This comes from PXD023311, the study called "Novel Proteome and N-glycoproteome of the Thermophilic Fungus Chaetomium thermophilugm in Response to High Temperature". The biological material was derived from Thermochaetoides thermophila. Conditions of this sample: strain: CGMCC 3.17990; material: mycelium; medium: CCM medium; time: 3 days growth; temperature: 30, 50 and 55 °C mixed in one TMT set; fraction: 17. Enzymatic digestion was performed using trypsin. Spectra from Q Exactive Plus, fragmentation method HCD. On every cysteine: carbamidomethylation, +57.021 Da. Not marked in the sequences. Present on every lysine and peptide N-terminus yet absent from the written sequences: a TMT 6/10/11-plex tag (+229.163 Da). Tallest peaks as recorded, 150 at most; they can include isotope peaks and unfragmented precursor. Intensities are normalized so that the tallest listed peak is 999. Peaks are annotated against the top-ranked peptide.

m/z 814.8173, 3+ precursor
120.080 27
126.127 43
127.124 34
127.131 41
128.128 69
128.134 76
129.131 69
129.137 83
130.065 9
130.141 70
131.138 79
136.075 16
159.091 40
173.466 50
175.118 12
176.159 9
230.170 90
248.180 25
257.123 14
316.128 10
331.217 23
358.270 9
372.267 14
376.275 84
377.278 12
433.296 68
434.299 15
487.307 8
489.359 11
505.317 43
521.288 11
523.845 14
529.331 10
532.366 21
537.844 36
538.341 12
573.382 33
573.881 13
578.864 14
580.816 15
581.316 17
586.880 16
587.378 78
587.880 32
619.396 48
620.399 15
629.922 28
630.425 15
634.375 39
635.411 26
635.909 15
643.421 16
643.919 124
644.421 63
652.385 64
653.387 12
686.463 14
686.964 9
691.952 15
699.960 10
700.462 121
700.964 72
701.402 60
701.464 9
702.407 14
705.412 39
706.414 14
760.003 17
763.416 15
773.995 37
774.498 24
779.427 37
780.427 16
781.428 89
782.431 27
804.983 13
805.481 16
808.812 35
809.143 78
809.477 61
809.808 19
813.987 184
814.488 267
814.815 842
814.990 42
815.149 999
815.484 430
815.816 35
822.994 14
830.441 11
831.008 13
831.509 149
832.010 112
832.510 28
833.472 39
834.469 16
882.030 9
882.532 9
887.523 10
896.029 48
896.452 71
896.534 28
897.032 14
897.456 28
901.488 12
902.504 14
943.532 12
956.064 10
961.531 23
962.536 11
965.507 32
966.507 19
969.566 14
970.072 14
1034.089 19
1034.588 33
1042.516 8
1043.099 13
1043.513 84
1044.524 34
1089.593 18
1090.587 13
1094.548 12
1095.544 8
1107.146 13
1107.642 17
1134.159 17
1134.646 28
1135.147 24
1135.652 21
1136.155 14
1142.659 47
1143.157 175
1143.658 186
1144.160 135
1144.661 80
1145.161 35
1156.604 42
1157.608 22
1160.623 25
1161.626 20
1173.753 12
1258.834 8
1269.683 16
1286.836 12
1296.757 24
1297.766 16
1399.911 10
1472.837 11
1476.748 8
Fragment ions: 376.275: y1+ +K, 505.317: y2+ +E, 652.385: y3+ +F, 781.428: y4+ +E, 896.452: y5+ +D, 1043.513: y6+ +F, 1156.604: y7+ +L, 1269.683: y8+ +L, 372.267: b2++ +RK, 537.844: b5++ +PYA, 1173.753: b6+ +V, 587.378: b6++, 1286.836: b7+ +L, 643.919: b7++, 1399.911: b8+ +L, 700.462: b8++, 773.995: b9++ +F, 831.509: b10++ +D, 896.029: b11++ +E, 969.566: b12++ +F, 1034.089: b13++ +E, 487.307: y2-H2O+, 634.375: y3-H2O+, 763.416: y4-H2O+, 529.331: b5-NH3++, 578.864: b6-NH3++, 635.411: b7-NH3++, 691.952: b8-NH3++, 822.994: b10-NH3++, 887.523: b11-NH3++, 1258.834: a7+, 808.812: p-H2O+++, 809.143: p-NH3+++, 814.815: p+++, 120.080: F immonium, 136.075: Y immonium, 230.170: tag ion, 126.127: reporter ion, 127.124: reporter ion, 127.131: reporter ion, 128.128: reporter ion, 128.134: reporter ion, 129.131: reporter ion, 129.137: reporter ion, 130.141: reporter ion, 131.138: reporter ion, 377.278: y1+ M+1, 538.341: b5++ M+1, 587.880: b6++ M+1, 635.909: b7-NH3++ M+1, 644.421: b7++ M+1, 653.387: y3+ M+1, 700.964: b8++ M+1, 701.464: b8++ M+2, 774.498: b9++ M+1, 782.431: y4+ M+1, 809.477: p-NH3+++ M+1, 809.808: p-NH3+++ M+2, 815.149: p+++ M+1, 815.484: p+++ M+2, 815.816: p+++ M+3, 832.010: b10++ M+1, 832.510: b10++ M+2, 896.534: b11++ M+1, 897.032: b11++ M+2, 897.456: y5+ M+1, 970.072: b12++ M+1, 1034.588: b13++ M+1, 1044.524: y6+ M+1, 1157.608: y7+ M+1
Potential peptides:
#1 RKPYAVLLFDEFEK, 99%
PTMs: only the fixed ones; Theoretical neutral mass: 2441.4291 Da; Explained intensity: 67%; Source protein: Putative heat shock protein (CTHT_0058070, G0SCQ6); Location: 588-601; Organism: Chaetomium thermophilum; Residues whose order the peaks leave open: R1-K2, P3-A5